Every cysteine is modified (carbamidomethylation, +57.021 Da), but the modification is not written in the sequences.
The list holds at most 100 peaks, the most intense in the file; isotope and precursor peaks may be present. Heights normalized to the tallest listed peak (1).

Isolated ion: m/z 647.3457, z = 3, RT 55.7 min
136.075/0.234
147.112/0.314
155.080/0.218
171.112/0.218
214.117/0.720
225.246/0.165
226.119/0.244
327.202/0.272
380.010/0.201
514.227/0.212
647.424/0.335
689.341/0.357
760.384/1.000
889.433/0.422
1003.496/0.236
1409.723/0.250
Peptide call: VNIWSLPGALEAEENVAK, probability 0.90
Mods: none | Formula: C87H138N22O28 | Mass error: +5.2 ppm | Explained intensity: 74% | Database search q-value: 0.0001 | Protein match: Nuclease and tudor domain-containing protein (TGGT1_238050, S7URW3) | Position in protein: 755-772 | Species: Toxoplasma gondii | Observed mass: 1939.015 Da
Labelled peaks: y1 at 147.112, y6 at 689.341, y7 at 760.384, y8 at 889.433, b2 at 214.117, b3 at 327.202, y14-18 at 1409.723, int(PG) at 155.080, int(VA) at 171.112, int(PGA) at 226.119

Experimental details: This one is from Toxoplasma gondii GT1. Toxoplasma gondii tachyzoites with the rhoptry kinase RON13 knocked down were compared with parental parasites. RON4 was immunoprecipitated and analysed by mass spectrometry to study the RON complex. The study aims to show how RON13 affects phosphorylation and invasion. Enzymatic digestion was performed using trypsin. The mass spectrometer was Q Exactive Plus.